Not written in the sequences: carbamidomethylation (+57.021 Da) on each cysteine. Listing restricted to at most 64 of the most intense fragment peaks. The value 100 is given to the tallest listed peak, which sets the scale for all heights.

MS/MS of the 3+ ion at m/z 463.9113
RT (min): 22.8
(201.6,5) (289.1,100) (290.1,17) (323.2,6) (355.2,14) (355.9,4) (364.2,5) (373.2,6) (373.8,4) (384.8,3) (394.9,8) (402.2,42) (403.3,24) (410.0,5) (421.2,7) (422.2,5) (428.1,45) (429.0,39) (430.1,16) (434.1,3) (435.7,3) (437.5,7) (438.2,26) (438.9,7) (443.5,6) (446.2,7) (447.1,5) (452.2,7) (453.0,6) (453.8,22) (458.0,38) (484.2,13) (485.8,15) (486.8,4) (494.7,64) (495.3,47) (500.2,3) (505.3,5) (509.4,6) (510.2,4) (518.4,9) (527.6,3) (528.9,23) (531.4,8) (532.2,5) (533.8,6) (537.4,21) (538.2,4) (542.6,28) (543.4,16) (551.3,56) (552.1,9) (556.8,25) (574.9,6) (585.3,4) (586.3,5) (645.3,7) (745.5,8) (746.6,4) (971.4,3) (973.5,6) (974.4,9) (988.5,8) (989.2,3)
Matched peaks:
289.1 → y3
494.7 → b8²⁺
551.3 → b9²⁺
402.2 → y4
458.0 → prec-H2O³⁺
542.6 → b9-H2O²⁺ or b9-NH3²⁺
453.8 → y8²⁺
485.8 → b8-H2O²⁺
355.2 → b3
484.2 → b4
518.4 → y9²⁺
745.5 → b6
531.4 → y5
988.5 → b8
645.3 → y6
323.2 → y6²⁺
574.9 → y10²⁺
373.2 → b6²⁺
746.6 → b6 iso1
585.3 → b5
Peptide: KILETCNEIGGR (99%)
Chemical formula: C57H100N18O20S
Monoisotopic mass: 1388.7082 Da
Share of listed intensity explained: 49%
Bond coverage: 8 of 11
Protein: Argininosuccinate synthase (argG, A0A1H0N1J3)
Organism: Eubacterium limosum
Precursor neutral mass: 1388.712 Da
Order not fixed by the main ion series: K1-I2, G10-R12

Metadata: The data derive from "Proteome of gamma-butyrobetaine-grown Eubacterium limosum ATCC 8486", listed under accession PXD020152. Species of origin: Eubacterium limosum. Sample conditions: strain: ATCC 8486; genome: CP019962.1; material: cells; treatment: gamma-butyrobetaine as growth substrate; dose: 50 mM; medium: defined anaerobic low salt medium. Digestion was done with trypsin. Acquired on Orbitrap Fusion. Fragments were measured at unit resolution, so match them within 0.5 m/z.